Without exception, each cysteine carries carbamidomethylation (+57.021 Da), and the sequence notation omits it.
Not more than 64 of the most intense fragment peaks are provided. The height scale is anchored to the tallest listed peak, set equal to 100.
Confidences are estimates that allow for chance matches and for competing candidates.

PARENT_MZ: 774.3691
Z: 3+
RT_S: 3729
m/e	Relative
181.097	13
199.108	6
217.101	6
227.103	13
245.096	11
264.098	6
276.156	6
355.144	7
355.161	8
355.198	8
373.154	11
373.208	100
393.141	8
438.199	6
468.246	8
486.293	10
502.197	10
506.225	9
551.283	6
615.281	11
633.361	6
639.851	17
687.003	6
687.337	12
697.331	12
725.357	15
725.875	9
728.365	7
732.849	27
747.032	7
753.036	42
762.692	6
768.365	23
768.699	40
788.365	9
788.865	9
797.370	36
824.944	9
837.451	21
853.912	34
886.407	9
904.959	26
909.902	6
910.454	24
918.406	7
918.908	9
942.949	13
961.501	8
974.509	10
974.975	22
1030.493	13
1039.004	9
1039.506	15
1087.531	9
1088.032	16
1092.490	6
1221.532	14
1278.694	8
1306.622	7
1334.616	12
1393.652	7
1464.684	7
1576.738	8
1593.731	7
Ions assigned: 276.156 [y2], 373.208 [y3], 486.293 [y4], 633.361 [y5], 837.451 [y7], 974.509 [y8], 1306.622 [y10], 1393.652 [y11], 697.331 [y11(2+)], 1464.684 [y12], 732.849 [y12(2+)], 1593.731 [y13], 797.370 [y13(2+)], 853.912 [y14(2+)], 910.454 [y15(2+)], 974.975 [y16(2+)], 1039.004 [y17(2+)], 1087.531 [y18(2+)], 725.357 [y18(3+)], 245.096 [b2], 373.154 [b3], 502.197 [b4], 615.281 [b5], 728.365 [b6], 918.406 [b15(2+)], 355.198 [y3-H2O], 788.365 [y13-H2O(2+)], 1030.493 [y17-NH3(2+)], 181.097 [b2-CH4SO], 355.144 [b3-H2O], 438.199 [b4-CH4SO], 551.283 [b5-CH4SO], 909.902 [b15-NH3(2+)], 217.101 [a2], 753.036 [prec-CH4SO(3+)], 768.365 [prec-H2O(3+)], 768.699 [prec-NH3(3+)], 199.108 [internal PE-CO], 227.103 [internal PE], 355.161 [internal PQE], 468.246 [internal PQEL], 788.865 [y13-H2O(2+) 13C], 918.908 [b15(2+) 13C], 1039.506 [y17(2+) 13C], 1088.032 [y18(2+) 13C]
Suggested sequence: M(ox)PQELIEASNW(diox)HGFFLPEK, 0.85
Precursor error: +0.9 ppm
Matched intensity: 78%
Bonds covered: 15 of 18
Neutral mass: 2320.085 Da
Order not shown by the fragments: N10-W11, G13-F14, E18-K19

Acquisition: Digested with trypsin. Spectrometer: Orbitrap Fusion Lumos.